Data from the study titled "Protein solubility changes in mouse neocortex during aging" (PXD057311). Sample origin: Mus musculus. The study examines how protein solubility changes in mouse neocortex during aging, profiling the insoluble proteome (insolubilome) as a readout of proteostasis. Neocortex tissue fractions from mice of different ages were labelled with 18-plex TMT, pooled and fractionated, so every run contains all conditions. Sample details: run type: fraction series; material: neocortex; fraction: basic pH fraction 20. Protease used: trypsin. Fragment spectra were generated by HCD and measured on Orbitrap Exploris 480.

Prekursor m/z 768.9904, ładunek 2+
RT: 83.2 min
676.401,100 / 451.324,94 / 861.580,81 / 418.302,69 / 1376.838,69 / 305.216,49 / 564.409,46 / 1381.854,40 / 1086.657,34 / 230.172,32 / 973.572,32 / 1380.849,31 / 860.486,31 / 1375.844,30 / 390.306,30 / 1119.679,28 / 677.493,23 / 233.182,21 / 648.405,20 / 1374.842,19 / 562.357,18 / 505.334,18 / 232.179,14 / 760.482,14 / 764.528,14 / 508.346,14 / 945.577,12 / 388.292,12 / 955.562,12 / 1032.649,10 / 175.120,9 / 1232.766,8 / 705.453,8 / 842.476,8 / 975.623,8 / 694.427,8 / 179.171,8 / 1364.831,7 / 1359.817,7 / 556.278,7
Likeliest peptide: [TMTpro]-ISGNPSLIK[TMTpro] (very high, 99%)
Modifications: a TMTpro tag on the N-terminus and a TMTpro tag on K9
Theoretical neutral mass: 1535.9532 Da
Share of listed intensity explained: 69%
Bonds covered: 8 of 8
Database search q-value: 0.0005
Source protein: Forkhead box protein P1 (Foxp1, P58462)
Annotated peaks:
  451.324 y1
  564.409 y2
  677.493 y3
  764.528 y4
  861.580 y5
  975.623 y6
  1032.649 y7
  1119.679 y8
  418.302 b1
  505.334 b2
  562.357 b3
  676.401 b4
  860.486 b6
  973.572 b7
  1086.657 b8
  842.476 b6-H2O
  955.562 b7-H2O
  390.306 a1
  648.405 a4
  945.577 a7
  760.482 p-NH3 2+
  305.216 whole tag